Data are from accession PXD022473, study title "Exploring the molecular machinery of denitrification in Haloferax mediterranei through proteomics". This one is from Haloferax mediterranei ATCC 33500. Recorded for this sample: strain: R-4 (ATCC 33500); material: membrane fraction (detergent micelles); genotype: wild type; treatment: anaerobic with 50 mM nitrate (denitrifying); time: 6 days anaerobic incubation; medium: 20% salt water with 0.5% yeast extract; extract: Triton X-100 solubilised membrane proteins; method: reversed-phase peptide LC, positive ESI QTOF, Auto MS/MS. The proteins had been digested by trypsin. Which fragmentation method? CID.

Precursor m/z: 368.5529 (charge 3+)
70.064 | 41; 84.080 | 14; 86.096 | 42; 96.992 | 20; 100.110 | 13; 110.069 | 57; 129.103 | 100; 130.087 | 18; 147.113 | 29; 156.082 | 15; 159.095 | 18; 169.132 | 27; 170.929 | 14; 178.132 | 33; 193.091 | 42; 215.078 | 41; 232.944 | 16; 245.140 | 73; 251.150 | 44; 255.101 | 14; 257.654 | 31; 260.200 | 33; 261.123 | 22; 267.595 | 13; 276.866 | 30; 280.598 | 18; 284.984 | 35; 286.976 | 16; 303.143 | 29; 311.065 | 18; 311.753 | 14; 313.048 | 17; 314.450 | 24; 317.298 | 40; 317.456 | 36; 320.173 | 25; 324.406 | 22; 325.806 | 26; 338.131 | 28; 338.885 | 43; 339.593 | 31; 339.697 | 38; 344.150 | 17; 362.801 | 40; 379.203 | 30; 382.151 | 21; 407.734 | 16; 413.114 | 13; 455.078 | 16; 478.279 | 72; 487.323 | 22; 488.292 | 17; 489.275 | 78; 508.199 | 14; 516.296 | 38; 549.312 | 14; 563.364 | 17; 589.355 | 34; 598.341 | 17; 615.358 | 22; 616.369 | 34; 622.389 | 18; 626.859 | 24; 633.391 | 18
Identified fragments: y4 489.275, y4++ 245.140, b2 320.173, b4 516.296, b5 615.358, y3-NH3 344.150, b2-NH3 303.143, b5-NH3 598.341, a4 488.292, Imm-P 70.064, Imm-K-NH3 84.080
Proposed peptides: {"YRPVVKADR": "75%"}